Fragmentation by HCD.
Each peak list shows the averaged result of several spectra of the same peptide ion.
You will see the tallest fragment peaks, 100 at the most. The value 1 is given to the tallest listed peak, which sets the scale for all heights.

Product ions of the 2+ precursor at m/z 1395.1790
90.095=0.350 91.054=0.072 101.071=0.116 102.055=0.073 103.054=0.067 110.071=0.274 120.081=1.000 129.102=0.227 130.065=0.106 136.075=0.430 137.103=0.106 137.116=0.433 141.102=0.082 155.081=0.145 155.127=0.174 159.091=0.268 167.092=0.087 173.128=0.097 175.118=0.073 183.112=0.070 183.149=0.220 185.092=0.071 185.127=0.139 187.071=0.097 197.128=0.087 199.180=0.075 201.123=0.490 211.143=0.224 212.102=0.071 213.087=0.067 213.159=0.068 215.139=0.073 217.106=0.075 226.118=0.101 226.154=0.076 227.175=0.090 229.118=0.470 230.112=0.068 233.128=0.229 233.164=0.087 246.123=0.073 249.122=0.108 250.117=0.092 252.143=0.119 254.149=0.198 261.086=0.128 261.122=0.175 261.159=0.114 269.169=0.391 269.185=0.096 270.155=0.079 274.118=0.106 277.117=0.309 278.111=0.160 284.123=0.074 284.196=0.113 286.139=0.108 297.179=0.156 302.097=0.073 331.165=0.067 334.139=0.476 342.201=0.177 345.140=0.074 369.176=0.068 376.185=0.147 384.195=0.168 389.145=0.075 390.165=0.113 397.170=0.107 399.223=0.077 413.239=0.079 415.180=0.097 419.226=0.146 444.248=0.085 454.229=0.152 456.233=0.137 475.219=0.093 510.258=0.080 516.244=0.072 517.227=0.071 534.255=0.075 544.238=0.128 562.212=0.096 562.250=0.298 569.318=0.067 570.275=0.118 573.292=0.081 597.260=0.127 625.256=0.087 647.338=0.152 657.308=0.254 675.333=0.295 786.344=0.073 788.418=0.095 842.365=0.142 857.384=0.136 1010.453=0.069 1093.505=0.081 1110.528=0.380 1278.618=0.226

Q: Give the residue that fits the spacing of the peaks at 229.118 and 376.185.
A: The separation is 147.067, consistent with phenylalanine (F) at residue mass 147.068.

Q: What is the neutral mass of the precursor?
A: Using (m/z − 1.00728) × 2, the mass is 2788.343 Da.

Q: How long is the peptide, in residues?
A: Length: 26 residues.

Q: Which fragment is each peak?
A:
155.127: y1 +K(+8.01)
269.169: y2 +N
384.195: y3 +D
570.275: y4 +W
657.308: y5 +S
786.344: y6 +E
857.384: y7 +A
1110.528: y10 +PGV
1278.618: y12 +PA
229.118: b2 +DL
376.185: b3 +F
562.250: b5 +EG
675.333: b6 +L
788.418: b7 +L
137.116: y1-H2O
252.143: y2-NH3
1093.505: y10-NH3
544.238: b5-H2O
201.123: a2
534.255: a5
647.338: a6
226.118: int. APG
254.149: int. PGV
284.196: int. GLL
286.139: int. LDG
334.139: int. FEG
389.145: int. SWD
413.239: int. EGLL
454.229: int. PGVAE
102.055: E immonium
110.071: H immonium
120.081: F immonium
159.091: W immonium

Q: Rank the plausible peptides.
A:
  DLFEGLLVSDLDGHPAPGVAESWDNK(+8.01) (99%)

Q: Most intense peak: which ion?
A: The identity of the m/z 120.081 peak is F immonium: the immonium ion of phenylalanine.